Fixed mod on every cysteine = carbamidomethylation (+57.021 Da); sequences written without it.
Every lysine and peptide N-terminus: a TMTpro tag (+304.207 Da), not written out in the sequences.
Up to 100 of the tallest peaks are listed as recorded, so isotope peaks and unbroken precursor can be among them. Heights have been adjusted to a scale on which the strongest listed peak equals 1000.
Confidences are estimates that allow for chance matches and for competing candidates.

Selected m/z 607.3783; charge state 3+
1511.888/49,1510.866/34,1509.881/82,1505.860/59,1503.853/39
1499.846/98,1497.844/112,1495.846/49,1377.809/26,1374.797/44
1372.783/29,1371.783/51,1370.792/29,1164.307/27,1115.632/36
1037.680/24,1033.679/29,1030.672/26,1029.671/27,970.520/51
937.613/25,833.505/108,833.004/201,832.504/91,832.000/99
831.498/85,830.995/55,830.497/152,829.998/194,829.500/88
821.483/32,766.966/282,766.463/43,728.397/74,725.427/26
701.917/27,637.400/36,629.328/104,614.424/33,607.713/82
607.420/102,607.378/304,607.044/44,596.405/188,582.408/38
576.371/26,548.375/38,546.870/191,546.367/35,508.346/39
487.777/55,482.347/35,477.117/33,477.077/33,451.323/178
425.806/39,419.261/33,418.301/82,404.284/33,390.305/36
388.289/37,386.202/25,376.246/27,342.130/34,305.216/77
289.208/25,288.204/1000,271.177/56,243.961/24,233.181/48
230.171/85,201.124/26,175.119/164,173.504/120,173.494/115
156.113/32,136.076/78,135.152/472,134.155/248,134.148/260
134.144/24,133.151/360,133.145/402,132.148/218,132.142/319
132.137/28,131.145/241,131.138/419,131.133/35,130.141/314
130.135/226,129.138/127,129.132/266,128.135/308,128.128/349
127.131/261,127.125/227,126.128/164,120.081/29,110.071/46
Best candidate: IKLEVPEDLR, probability 99%
Elemental formula: C70[13C]14H144N16[15N]4O23
Monoisotopic mass: 1819.1064 Da
Share of listed intensity explained: 70%
Bond coverage: 7 of 9
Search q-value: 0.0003
Precursor neutral mass: 1819.113 Da
Stretches of unproven order: P6-D8
Fragment matches: 126.128 = reporter ion, 127.125 = reporter ion, 127.131 = reporter ion, 128.128 = reporter ion, 128.135 = reporter ion, 129.132 = reporter ion, 129.138 = reporter ion, 130.135 = reporter ion, 130.141 = reporter ion, 131.133 = reporter ion, 131.138 = reporter ion, 131.145 = reporter ion, 132.137 = reporter ion, 132.142 = reporter ion, 132.148 = reporter ion, 133.145 = reporter ion, 133.151 = reporter ion, 134.144 = reporter ion, 134.148 = reporter ion, 134.155 = reporter ion, 135.152 = reporter ion, 175.119 = y1, 271.177 = y2-NH3, 288.204 = y2, 289.208 = y2 M+1, 305.216 = intact tag, 342.130 = int PED, 386.202 = y3-NH3, 390.305 = a1, 418.301 = b1, 425.806 = b2^2, 482.347 = b3^2, 546.870 = b4^2, 596.405 = b5^2, 607.378 = precursor^3, 607.713 = precursor^3 M+1, 629.328 = y5, 701.917 = y9^2, 728.397 = y6, 766.966 = b8^2, 970.520 = y8

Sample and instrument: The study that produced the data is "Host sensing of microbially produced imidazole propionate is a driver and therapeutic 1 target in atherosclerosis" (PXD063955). Source organism: Mus musculus. The protein sample was treated with trypsin for digestion. How were the spectra acquired? On Orbitrap Fusion, using HCD.